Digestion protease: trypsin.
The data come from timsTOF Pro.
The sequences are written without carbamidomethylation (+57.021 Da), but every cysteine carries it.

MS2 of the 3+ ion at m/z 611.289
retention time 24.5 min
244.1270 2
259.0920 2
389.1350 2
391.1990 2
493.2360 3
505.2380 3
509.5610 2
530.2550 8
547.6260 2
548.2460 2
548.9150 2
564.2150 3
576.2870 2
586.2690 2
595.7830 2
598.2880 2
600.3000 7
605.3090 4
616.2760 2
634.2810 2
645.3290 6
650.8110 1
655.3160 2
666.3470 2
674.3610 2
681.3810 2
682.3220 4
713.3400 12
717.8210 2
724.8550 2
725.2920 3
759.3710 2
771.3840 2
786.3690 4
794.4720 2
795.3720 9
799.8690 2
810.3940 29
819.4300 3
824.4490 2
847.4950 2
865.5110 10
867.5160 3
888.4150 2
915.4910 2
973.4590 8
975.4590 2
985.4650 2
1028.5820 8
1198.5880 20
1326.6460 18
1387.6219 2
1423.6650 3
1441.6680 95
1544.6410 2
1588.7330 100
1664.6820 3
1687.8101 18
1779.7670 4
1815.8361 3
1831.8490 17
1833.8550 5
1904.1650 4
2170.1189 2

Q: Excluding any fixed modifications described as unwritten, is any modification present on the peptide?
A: No, none.

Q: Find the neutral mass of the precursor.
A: Applying (m/z − 1.00728) × 3 yields 1830.845 Da.

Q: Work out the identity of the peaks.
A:
- 645.3290: y5
- 759.3710: y6 +N
- 888.4150: y7 +E
- 985.4650: y8 +P
- 493.2360: y8^2
- 1198.5880: y10 +GR
- 1326.6460: y11 +Q
- 1441.6680: y12 +D
- 1588.7330: y13 +F
- 1687.8101: y14 +V
- 244.1270: b3 +GSV
- 391.1990: b4 +F
- 634.2810: b6 +DQ
- 655.3160: y11-17^2
- 1423.6650: y12-18
- 786.3690: y13-17^2
- 1831.8490: p

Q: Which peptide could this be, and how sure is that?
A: GSVFDQGRPENPFPER - 0.99

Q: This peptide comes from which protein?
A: Nuclear pore complex NUP2/50/61 domain-containing protein (PDIGIT_LOCUS12671, A0A9W4UNN2), residues 33 to 48.

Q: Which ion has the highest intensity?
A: The peak at m/z 1588.7330 belongs to y13, i.e. the last 13 residues (FDQGRPENPFPER), charge 1+.

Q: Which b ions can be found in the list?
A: b3, b4 and b6.